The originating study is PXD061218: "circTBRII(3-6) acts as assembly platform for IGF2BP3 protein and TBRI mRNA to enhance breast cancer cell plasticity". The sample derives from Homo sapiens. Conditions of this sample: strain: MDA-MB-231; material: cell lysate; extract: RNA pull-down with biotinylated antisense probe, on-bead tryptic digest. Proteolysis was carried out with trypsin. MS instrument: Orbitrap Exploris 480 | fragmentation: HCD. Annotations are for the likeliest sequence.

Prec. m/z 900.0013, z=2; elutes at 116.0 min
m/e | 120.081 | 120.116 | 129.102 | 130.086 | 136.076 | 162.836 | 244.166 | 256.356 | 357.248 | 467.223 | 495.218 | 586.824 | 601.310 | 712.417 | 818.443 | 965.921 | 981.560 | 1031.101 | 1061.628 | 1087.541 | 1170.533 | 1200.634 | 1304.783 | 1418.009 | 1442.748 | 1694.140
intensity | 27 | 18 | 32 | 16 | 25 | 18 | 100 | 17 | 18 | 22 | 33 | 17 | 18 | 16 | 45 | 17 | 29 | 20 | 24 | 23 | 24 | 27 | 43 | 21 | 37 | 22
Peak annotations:
129.102	y1-H2O
130.086	y1-NH3
244.166	y2
357.248	y3
467.223	a4
495.218	b4
712.417	y13-H2O++
818.443	b7
981.560	y9
1087.541	b10
1200.634	b11
1304.783	y12
1442.748	b13
Call: DLEHPLLPDGILEIPK
How sure: 90%
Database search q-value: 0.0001 | Taxon: Homo sapiens | Neutral mass: 1797.988 Da | Order not shown by the fragments: D1-H4, P5-L7, P8-G10, L12-E13, P15-K16